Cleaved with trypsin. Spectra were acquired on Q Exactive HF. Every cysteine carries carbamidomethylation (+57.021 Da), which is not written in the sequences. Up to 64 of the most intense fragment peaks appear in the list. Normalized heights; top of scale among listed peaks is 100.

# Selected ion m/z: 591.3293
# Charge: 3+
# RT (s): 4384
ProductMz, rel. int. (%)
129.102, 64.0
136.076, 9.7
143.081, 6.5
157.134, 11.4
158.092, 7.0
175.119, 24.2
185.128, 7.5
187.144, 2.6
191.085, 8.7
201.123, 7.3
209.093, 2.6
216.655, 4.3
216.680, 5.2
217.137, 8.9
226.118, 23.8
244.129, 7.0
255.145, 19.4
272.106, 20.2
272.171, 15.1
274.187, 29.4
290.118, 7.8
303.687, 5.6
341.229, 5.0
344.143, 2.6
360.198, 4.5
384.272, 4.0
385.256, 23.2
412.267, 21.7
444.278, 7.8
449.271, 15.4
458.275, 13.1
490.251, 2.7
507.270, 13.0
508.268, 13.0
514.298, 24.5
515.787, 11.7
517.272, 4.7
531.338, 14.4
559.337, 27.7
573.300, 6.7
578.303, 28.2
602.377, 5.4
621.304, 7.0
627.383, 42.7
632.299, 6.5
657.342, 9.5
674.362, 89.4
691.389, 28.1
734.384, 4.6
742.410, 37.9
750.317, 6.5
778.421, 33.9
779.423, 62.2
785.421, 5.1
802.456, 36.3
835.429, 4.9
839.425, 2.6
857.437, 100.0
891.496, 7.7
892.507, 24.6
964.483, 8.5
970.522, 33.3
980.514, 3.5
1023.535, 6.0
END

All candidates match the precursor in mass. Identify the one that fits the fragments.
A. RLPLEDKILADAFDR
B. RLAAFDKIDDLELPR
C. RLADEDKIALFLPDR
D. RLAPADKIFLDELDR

B, RLAAFDKIDDLELPR.

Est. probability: 0.99
Fragment assignments:
- 175.119: y1 +R
- 272.171: y2 +P
- 385.256: y3 +L
- 514.298: y4 +E
- 627.383: y5 +L
- 742.410: y6 +D
- 857.437: y7 +D
- 970.522: y8 +I
- 341.229: b3 +RLA
- 412.267: b4 +A
- 559.337: b5 +F
- 674.362: b6 +D
- 802.456: b7 +K
- 458.275: b8++ +I
- 515.787: b9++ +D
- 573.300: b10++ +D
- 158.092: y1-NH3
- 255.145: y2-NH3
- 839.425: y7-H2O
- 449.271: b8-H2O++
- 507.270: b9-NH3++
- 384.272: a4
- 531.338: a5
- 143.081: int(AA)
- 157.134: int(LA-CO)
- 185.128: int(LA)
- 244.129: int(DK)
- 344.143: int(IDD)
Apparently also in the isolation window: GTMLSIAFANR (2+, m/z 590.81): b3 290.118, y3 360.198, y5 578.303, y6 691.389, y7 778.421